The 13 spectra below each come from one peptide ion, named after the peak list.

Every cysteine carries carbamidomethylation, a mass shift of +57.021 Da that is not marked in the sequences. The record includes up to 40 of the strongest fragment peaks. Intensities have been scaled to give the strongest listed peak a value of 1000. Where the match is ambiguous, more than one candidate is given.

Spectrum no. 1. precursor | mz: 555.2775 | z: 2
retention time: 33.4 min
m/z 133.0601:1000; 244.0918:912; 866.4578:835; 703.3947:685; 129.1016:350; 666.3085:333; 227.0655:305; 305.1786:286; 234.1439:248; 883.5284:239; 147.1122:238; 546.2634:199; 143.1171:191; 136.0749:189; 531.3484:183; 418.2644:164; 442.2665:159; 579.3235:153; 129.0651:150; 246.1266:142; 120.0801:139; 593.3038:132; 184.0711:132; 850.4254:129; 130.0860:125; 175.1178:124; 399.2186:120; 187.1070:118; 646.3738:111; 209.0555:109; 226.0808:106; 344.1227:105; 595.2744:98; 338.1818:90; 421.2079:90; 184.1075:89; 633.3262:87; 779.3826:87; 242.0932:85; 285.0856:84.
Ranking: {"DQYGDLLASK": 0.99}
Modified residues: none
Theoretical neutral mass: 1108.5401 Da
Bonds covered: 8 of 9
Identified fragments:
y1	147.11
y2	234.14
y3	305.18
y4	418.26
y5	531.35
y6	646.37
y7	703.39
y8	866.46
b2	244.09
y1-18	129.10
y1-17	130.09
b2-18	226.08
b2-17	227.07
imm. Y	136.07

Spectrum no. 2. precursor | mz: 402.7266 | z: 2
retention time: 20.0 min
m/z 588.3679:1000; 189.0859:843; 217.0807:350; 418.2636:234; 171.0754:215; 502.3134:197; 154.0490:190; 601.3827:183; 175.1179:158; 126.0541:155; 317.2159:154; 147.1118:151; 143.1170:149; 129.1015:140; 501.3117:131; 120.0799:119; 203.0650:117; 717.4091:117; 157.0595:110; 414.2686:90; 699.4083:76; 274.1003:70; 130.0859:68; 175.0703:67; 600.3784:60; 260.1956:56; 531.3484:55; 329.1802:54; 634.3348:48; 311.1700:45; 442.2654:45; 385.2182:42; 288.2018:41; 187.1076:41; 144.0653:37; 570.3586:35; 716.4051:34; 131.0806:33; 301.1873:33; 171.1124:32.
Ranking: {"SEGITGLK": 0.99}
Modified residues: none
Theoretical neutral mass: 803.4389 Da
Bonds covered: 7 of 7
Identified fragments:
y1	147.11
y2	260.20
y3	317.22
y4	418.26
y5	531.35
y6	588.37
y7	717.41
b2	217.08
b3	274.10
y1-18	129.10
y1-17	130.09
y6-18	570.36
a2	189.09
int GI-28	143.12
int GI	171.11
int GITG	329.18

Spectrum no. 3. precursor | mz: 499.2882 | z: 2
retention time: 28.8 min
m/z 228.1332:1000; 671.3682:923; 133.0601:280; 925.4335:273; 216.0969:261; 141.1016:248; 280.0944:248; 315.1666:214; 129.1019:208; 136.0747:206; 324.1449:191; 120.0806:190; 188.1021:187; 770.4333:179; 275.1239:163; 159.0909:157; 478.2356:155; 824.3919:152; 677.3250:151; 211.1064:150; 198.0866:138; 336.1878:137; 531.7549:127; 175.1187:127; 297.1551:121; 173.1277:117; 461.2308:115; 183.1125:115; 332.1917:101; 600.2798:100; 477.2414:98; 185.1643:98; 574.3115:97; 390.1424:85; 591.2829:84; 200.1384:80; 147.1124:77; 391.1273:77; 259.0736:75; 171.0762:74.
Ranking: {"LNVPLEQGK": 0.99}
Modified residues: none
Theoretical neutral mass: 996.5604 Da
Bonds covered: 6 of 8
Identified fragments:
y1	147.11
y3	332.19
y4	461.23
y5	574.31
y6	671.37
y6^2	336.19
y7	770.43
b2	228.13
y1-18	129.10
y3-17	315.17
b2-17	211.11
a2	200.14

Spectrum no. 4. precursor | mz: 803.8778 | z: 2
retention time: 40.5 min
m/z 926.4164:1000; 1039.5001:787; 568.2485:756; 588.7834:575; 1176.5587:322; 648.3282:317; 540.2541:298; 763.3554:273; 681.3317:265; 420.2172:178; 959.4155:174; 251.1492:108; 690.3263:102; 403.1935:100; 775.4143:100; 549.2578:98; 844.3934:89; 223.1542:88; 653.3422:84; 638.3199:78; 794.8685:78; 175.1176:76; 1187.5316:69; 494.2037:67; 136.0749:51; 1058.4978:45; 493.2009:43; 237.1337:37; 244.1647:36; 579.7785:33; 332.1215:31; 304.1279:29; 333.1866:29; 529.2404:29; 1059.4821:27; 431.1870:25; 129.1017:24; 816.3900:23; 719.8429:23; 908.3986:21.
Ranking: {"[Gln->pyro-Glu]-QGYVHLYDVESGTR": 0.99}
Modified residues: cyclisation to pyroglutamate on the N-terminus
Theoretical neutral mass: 1605.7423 Da
Bonds covered: 11 of 13
Identified fragments:
y1	175.12
y3	333.19
y4	420.22
y5	549.26
y6	648.33
y7	763.36
y8	926.42
y9	1039.50
y10	1176.56
y10^2	588.78
y11^2	638.32
y12^2	719.84
b3	332.12
b4	431.19
b5	568.25
b6	681.33
b7	844.39
b8	959.42
b9	1058.50
b10	1187.53
y4-17	403.19
y8-18	908.40
y10-18^2	579.78
a3	304.13
a5	540.25
precursor-18^2	794.87
int HL-28	223.15
int VH	237.13
int HL	251.15
int HLYD	529.24
imm. Y	136.07

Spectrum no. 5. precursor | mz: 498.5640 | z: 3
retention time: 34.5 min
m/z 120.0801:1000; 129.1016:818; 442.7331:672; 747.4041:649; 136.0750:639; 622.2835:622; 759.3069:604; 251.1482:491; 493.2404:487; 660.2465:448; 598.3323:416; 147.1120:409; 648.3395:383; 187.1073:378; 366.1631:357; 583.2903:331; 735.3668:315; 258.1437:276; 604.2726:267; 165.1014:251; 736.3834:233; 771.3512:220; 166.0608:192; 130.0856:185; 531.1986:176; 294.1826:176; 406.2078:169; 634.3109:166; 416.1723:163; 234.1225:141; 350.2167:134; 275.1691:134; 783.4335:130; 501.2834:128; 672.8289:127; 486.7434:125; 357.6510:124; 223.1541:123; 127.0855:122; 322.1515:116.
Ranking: {"MFHDEVLESMQK": 0.99}
Modified residues: none
Theoretical neutral mass: 1492.6690 Da
Bonds covered: 9 of 11
Identified fragments:
y1	147.11
y2	275.17
y3	406.21
y4	493.24
y5	622.28
y6	735.37
b3	416.17
b4	531.20
b5	660.25
b6	759.31
y1-18	129.10
y1-17	130.09
y2-17	258.14
y5-18	604.27
imm. F	120.08

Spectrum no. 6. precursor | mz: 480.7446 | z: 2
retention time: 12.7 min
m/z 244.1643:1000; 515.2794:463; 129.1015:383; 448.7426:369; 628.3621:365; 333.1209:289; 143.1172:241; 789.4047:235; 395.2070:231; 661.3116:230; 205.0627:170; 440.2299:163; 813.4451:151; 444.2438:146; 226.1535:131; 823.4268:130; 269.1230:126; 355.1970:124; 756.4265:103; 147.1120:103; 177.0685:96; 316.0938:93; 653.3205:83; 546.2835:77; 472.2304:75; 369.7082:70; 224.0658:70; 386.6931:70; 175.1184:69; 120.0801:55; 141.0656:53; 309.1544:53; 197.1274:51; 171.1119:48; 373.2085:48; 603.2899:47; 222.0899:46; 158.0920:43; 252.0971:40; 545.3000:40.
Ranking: {"M[Oxidation]GQIAAEPK": 0.99}
Modified residues: oxidation on M1
Theoretical neutral mass: 959.4746 Da
Bonds covered: 8 of 8
Identified fragments:
y1	147.11
y2	244.16
y3	373.21
y4	444.24
y5	515.28
y6	628.36
y7	756.43
y8	813.45
b2	205.06
b3	333.12
y1-18	129.10
y2-18	226.15
y3-18	355.20
y7-18^2	369.71
b2-64	141.07
b3-64	269.12
b3-17	316.09
b7-64	653.32
a2	177.07
precursor-64^2	448.74
precursor-17^2	472.23

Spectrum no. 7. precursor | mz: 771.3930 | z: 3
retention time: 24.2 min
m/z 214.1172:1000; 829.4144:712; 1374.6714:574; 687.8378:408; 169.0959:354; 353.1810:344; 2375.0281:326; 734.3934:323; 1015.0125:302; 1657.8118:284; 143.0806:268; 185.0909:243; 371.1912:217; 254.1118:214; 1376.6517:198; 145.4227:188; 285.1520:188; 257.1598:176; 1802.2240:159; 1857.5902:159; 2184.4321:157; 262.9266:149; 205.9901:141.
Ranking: {"AAAAPSSVPSVPAENTQPQQHPK": 0.90}
Modified residues: none
Theoretical neutral mass: 2311.1557 Da
Bonds covered: 6 of 22
Identified fragments:
y6	734.39
y12	1374.67
y12^2	687.84
y15	1657.81
y15^2	829.41
b2	143.08
b3	214.12
b4	285.15
a4	257.16
int AP	169.10
int PS	185.09
int PSSV	371.19

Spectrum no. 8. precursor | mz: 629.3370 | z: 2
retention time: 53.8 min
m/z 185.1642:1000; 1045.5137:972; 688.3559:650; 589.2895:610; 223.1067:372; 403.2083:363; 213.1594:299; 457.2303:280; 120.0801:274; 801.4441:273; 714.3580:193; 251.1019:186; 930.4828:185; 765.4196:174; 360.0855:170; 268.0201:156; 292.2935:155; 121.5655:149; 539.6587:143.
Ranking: {"VLDEIVWPMR": 0.99}
Modified residues: none
Theoretical neutral mass: 1256.6587 Da
Bonds covered: 6 of 9
Identified fragments:
y3	403.21
y4	589.29
y5	688.36
y6	801.44
y7	930.48
y8	1045.51
b2	213.16
b4	457.23
a2	185.16

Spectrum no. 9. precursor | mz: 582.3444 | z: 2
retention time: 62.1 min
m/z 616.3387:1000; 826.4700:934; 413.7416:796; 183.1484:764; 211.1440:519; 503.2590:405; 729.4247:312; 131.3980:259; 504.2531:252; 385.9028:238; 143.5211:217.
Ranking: {"[Gln->pyro-Glu]-QIIPIIDVNR": 0.90}
Modified residues: cyclisation to pyroglutamate on the N-terminus
Theoretical neutral mass: 1162.6710 Da
Bonds covered: 4 of 9
Identified fragments:
y4	503.26
y5	616.34
y6	729.42
y7	826.47
y7^2	413.74
int IP-28	183.15
int IP	211.14

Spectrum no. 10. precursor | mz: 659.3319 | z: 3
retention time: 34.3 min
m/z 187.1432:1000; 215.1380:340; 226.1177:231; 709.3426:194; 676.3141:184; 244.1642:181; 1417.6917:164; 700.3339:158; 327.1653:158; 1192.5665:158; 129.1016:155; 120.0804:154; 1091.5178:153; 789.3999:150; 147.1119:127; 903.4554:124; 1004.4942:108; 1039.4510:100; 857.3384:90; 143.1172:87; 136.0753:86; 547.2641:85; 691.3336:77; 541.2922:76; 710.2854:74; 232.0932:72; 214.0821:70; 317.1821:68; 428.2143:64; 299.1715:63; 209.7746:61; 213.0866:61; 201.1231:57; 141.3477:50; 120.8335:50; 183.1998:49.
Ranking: {"TLSGSIPQTSTNLEDSTPK": 0.99}
Modified residues: none
Theoretical neutral mass: 1974.9746 Da
Bonds covered: 11 of 18
Identified fragments:
y1	147.11
y2	244.16
y5	547.26
y6	676.31
y7	789.40
y8	903.46
y9	1004.49
y10	1091.52
y11	1192.57
y13	1417.69
y13^2	709.34
b2	215.14
y1-18	129.10
y13-18^2	700.33
b5-18	428.21
b6-18	541.29
a2	187.14
int LS	201.12
int SGS-18	214.08
int PQ	226.12
int SGS	232.09
int PQT	327.17

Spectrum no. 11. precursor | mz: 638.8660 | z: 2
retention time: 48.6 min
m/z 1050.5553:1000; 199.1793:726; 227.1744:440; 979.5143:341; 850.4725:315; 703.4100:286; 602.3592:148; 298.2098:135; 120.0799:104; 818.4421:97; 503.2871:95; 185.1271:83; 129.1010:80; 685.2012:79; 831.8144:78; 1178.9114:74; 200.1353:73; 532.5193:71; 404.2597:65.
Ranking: {"LLAEFTVQSLR": 0.99}
Modified residues: none
Theoretical neutral mass: 1275.7187 Da
Bonds covered: 6 of 10
Identified fragments:
y4	503.29
y5	602.36
y6	703.41
y7	850.47
y8	979.51
y9	1050.56
b2	227.17
b3	298.21
a2	199.18
int LA	185.13
imm. F	120.08

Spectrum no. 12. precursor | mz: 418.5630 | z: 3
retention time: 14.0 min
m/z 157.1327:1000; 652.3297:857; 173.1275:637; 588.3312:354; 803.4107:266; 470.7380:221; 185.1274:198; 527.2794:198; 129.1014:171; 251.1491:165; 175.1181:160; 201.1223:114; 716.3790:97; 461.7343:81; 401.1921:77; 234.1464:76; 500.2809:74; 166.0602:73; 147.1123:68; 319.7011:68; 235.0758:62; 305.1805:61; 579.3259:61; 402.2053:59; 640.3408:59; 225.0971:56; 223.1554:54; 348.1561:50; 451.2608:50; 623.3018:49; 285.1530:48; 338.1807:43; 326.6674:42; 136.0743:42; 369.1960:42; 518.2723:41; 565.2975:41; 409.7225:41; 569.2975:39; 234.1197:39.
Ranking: {"TVLHSHQYLR": 0.99}
Modified residues: none
Theoretical neutral mass: 1252.6677 Da
Bonds covered: 7 of 9
Identified fragments:
y1	175.12
y4	579.33
y5	716.38
y7^2	470.74
y8^2	527.28
b2	201.12
b4	451.26
b6^2	338.18
b7	803.41
b7^2	402.21
y7-18^2	461.73
y8-18^2	518.27
a2	173.13
imm. Y	136.07

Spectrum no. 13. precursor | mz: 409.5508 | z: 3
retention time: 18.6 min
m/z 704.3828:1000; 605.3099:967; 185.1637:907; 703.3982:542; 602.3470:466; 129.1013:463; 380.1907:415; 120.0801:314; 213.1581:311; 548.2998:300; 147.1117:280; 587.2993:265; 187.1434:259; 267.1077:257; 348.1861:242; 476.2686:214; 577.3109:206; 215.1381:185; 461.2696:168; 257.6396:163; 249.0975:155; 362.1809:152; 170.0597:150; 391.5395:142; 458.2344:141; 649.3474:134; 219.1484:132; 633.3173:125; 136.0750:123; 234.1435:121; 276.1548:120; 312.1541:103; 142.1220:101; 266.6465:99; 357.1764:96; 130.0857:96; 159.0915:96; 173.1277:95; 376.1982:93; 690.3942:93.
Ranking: {"EHLPTTSLNSK": 0.99}
Modified residues: none
Theoretical neutral mass: 1225.6303 Da
Bonds covered: 8 of 10
Identified fragments:
y1	147.11
y2	234.14
y3	348.19
y4	461.27
y5	548.30
y6	649.35
b2	267.11
b3	380.19
y1-18	129.10
y1-17	130.09
b2-18	249.10
b3-18	362.18

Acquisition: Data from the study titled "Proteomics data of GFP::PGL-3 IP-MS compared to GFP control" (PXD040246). organism=Caenorhabditis elegans. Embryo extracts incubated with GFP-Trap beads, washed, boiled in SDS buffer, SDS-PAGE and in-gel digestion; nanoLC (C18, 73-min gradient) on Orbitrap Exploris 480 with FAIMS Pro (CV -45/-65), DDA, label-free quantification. Experimental condition: material: embryos; treatment: heat stress (26 °C); extract: GFP-Trap immunoprecipitation. Digestion enzyme: trypsin. MS2 spectra: HCD, acquired on Orbitrap Exploris 480.